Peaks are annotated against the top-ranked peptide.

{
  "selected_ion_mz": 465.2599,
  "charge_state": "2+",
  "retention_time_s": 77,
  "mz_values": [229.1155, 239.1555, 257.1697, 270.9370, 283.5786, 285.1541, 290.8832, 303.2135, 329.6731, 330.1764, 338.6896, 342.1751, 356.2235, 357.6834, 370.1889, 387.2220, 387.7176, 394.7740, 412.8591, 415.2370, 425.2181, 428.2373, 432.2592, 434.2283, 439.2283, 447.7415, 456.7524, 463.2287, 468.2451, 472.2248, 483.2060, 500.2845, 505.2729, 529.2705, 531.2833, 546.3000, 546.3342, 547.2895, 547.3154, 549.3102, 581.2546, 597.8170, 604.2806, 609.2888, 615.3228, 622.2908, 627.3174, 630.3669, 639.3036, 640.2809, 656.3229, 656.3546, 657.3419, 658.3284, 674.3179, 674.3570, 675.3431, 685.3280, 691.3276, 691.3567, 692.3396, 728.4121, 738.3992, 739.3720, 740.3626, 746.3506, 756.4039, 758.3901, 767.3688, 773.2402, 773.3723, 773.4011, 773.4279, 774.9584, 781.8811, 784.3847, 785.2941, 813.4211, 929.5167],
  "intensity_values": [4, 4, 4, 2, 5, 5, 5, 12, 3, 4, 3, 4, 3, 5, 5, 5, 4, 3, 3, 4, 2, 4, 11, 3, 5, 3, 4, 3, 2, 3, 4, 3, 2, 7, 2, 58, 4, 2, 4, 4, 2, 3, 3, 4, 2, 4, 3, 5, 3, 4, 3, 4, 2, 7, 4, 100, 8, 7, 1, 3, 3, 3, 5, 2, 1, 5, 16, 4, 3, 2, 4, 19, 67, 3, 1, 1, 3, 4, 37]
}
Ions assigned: 303.21 is y2; 432.26 is y3; 546.30 is y4; 674.36 is y5; 773.43 is y6; 387.22 is y6^2; 627.32 is b6; 415.24 is y3-NH3; 529.27 is y4-NH3; 656.35 is y5-H2O; 657.34 is y5-NH3; 756.40 is y6-NH3; 428.24 is y7-NH3^2; 609.29 is b6-H2O; 456.75 is prec-NH3^2; 929.52 is prec; 342.18 is int VQN
Match: GVVQNEKR (99%)
Modifications: none
Elemental formula: C38H68N14O13
Bond coverage: 5 of 7
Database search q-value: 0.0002
Protein match: M16 family peptidase (CCNA_02661, A0A0H3CB39)

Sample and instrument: Organism of origin: Caulobacter vibrioides NA1000. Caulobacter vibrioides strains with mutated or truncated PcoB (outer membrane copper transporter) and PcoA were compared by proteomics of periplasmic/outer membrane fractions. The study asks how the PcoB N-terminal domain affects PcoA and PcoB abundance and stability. Recorded for this sample: strain: NA1000; medium: PYE. Protein digestion was performed with trypsin. Instrument: timsTOF Pro.